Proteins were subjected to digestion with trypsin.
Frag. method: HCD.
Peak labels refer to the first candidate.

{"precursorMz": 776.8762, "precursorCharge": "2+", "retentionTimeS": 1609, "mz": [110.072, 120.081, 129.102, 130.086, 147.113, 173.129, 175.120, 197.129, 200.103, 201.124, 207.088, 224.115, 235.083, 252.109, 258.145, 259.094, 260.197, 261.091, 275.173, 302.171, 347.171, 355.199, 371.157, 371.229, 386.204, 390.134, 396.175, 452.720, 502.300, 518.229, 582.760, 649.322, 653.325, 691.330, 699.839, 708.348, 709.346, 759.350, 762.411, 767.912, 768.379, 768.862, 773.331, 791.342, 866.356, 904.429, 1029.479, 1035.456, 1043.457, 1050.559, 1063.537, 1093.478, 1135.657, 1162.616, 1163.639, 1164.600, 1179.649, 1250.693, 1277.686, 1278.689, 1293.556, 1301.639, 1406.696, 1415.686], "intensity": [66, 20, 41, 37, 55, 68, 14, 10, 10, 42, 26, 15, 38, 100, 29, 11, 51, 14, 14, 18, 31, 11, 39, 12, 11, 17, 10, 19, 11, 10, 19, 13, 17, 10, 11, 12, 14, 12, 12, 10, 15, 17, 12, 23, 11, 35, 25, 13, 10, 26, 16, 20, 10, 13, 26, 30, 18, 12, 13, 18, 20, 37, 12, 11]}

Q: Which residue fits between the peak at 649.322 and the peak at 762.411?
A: The difference is 113.089, which corresponds to leucine or isoleucine (L/I), residue mass 113.084.

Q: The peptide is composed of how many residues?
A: Its length is 13 residues.

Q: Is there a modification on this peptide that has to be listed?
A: No, there is none to report.

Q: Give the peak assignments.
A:
147.11 y1
260.20 y2
649.32 y5
762.41 y6
1063.54 y9
1301.64 y11
1415.69 y12
708.35 y12^2+
252.11 b2
791.34 b7
396.18 b7^2+
904.43 b8
452.72 b8^2+
1035.46 b9
582.76 b10^2+
1293.56 b11
129.10 y1-H2O
130.09 y1-NH3
371.23 y3-H2O
699.84 y12-NH3^2+
235.08 b2-NH3
371.16 b3-H2O
773.33 b7-H2O
224.12 a2
259.09 internal EE
261.09 internal ME
390.13 internal MEE
110.07 immonium H

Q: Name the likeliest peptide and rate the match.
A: HNHTDSVLMEEIK
Probability: 99%

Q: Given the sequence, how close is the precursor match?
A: The deviation from the calculated m/z of 776.8748 is +1.7 ppm.

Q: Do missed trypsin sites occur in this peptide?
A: Count: 0.